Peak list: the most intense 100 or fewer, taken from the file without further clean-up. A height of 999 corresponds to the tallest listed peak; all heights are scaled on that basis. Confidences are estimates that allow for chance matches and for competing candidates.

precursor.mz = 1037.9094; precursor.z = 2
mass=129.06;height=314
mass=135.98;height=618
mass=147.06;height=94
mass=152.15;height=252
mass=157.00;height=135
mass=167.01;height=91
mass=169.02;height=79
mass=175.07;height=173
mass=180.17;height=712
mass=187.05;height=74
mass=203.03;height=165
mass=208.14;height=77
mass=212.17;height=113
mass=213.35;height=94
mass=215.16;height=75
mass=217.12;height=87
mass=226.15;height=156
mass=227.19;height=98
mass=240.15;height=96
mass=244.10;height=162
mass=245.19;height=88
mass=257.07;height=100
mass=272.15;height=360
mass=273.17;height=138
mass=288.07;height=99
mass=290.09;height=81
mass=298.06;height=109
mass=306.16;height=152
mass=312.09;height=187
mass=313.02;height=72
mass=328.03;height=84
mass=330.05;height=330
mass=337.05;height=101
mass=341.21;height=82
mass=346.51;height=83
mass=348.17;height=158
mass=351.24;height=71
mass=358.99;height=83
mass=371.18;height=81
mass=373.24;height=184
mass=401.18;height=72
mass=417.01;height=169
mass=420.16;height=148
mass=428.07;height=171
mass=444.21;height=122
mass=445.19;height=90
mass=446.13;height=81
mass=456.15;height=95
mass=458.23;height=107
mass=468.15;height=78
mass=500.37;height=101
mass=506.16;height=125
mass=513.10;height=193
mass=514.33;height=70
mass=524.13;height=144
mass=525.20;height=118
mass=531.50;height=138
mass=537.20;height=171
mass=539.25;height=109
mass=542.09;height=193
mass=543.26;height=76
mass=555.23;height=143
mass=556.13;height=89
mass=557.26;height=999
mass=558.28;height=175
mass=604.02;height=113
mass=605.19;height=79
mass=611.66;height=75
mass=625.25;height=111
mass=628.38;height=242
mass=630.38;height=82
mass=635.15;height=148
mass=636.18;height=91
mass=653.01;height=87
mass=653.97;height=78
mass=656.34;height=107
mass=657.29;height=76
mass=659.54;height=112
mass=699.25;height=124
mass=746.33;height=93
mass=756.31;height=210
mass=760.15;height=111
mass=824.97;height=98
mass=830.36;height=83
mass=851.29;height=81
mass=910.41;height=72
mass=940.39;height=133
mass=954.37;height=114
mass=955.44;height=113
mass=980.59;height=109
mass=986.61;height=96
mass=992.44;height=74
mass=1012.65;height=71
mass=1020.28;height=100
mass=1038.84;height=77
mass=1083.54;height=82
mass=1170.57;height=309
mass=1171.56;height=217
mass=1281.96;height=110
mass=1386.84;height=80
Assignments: y2 +PR = 272.15 | y3 +T = 373.24 | y5 +PS = 557.26 | y6 +A = 628.38 | y8 +GA = 756.31 | b2 +SD = 203.03 | b4 +VD = 417.01 | y5-H2O = 539.25 | y10-H3PO4 = 954.37 | y11-H3PO4 = 1083.54 | y12-H3PO4 = 1170.57 | y1 or a2 = 175.07 | y7 or y13^2 = 699.25 | y5 isotope = 558.28 | y12-H3PO4 isotope = 1171.56
Peptide call: SDVDSSSESES[Phospho]EGAAPSTPR, tentative or SDVDS[Phospho]SSESESEGAAPSTPR, speculative or SDVDSSSES[Phospho]ESEGAAPSTPR, speculative or SDVDSS[Phospho]SESESEGAAPSTPR, speculative
Source protein: Treacle protein (Tcof1, O08784); Residues: 603-622; Taxon: Mus musculus; Precursor neutral mass: 2073.804 Da

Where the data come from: The sample was obtained from Mus musculus. Data acquired on Orbitrap Fusion Lumos. Fragments were measured at unit resolution, so match them within 0.5 m/z.